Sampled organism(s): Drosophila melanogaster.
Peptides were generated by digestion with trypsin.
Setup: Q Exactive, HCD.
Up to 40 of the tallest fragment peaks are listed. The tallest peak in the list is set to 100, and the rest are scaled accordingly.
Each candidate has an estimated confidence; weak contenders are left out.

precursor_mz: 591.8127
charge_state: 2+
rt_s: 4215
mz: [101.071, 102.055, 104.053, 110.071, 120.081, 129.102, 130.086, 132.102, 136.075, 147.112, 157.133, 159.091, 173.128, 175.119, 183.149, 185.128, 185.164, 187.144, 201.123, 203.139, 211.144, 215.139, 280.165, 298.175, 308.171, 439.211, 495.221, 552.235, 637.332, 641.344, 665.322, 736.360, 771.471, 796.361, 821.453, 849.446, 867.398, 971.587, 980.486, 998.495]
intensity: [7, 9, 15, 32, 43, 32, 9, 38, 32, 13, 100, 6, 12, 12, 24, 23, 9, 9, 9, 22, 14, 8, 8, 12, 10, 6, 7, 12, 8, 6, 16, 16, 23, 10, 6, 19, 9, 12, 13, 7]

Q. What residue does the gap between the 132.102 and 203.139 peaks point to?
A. For a gap of 71.037, the match is alanine (A), with residue mass 71.037.

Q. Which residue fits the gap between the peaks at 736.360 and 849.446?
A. The gap comes to 113.086. The residue that fits is leucine or isoleucine (L/I), residue mass 113.084.

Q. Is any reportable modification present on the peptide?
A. No, nothing to report.

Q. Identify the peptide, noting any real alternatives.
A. AIEDIHGLMAL
Probability correct: 99%

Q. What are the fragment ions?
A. 157.133 a2, 132.102 y1, 110.071 Imm-H, 185.128 b2, 203.139 y2, 849.446 b8, 736.360 b7, 104.053 Imm-M, 980.486 b9, 308.171 IHG internal, 102.055 Imm-E, 495.221 EDIH internal, 998.495 y9, 641.344 y6, 821.453 a8, 439.211 HGLM internal

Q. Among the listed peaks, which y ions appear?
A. y1, y2, y6 and y9.

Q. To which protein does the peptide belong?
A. Eukaryotic translation initiation factor 3 subunit A (eIF3a, Q9VN25), residues 256 to 266.

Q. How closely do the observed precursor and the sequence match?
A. Error in ppm: -0.5 (calculated m/z 591.8130).